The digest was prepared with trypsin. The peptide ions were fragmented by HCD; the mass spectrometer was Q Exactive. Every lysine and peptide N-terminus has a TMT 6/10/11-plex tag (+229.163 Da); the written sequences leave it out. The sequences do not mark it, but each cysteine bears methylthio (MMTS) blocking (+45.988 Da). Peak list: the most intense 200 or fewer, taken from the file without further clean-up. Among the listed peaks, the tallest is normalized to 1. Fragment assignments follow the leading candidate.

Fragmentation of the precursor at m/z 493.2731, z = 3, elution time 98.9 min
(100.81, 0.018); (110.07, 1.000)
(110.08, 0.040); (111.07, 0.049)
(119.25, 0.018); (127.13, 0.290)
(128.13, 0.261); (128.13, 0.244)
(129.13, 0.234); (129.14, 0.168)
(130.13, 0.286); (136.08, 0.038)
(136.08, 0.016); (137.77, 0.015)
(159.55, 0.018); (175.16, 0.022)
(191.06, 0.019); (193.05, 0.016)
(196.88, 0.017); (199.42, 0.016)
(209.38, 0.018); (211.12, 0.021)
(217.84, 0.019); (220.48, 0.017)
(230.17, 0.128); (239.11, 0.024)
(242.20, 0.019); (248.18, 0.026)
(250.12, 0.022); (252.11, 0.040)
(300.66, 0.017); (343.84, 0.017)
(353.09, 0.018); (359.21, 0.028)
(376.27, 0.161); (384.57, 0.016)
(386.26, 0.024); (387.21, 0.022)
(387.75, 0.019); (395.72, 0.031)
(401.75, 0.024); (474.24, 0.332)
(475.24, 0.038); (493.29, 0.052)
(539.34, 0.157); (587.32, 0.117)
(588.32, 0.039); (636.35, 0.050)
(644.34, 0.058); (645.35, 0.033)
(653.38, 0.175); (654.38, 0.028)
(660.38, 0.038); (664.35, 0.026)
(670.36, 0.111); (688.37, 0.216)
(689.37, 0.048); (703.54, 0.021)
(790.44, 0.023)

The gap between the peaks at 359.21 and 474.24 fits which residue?
Gap: 115.03 | Match: aspartate (D) | Residue mass: 115.03

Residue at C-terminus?
Lysine (K)

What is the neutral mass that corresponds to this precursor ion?
(m/z − 1.00728) × 3 = 1476.797 Da.

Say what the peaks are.
376.27,y1 +K
539.34,y2 +Y
653.38,y3 +N
790.44,y4 +H
395.72,y4++
359.21,b1 +E
474.24,b2 +D
587.32,b3 +I
688.37,b4 +T
636.35,y3-NH3
387.21,y4-NH3++
670.36,b4-H2O
660.38,a4
211.12,internal TH-CO
239.11,internal TH
252.11,internal HN
110.07,imm. H
136.08,imm. Y
230.17,whole tag
127.13,tag reporter
128.13,tag reporter
128.13,tag reporter
129.13,tag reporter
129.14,tag reporter
130.13,tag reporter
111.07,imm. H iso1
475.24,b2 iso1
588.32,b3 iso1
654.38,y3 iso1
689.37,b4 iso1

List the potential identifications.
EDITHNYK, 99%

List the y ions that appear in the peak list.
y1, y2, y3 and y4.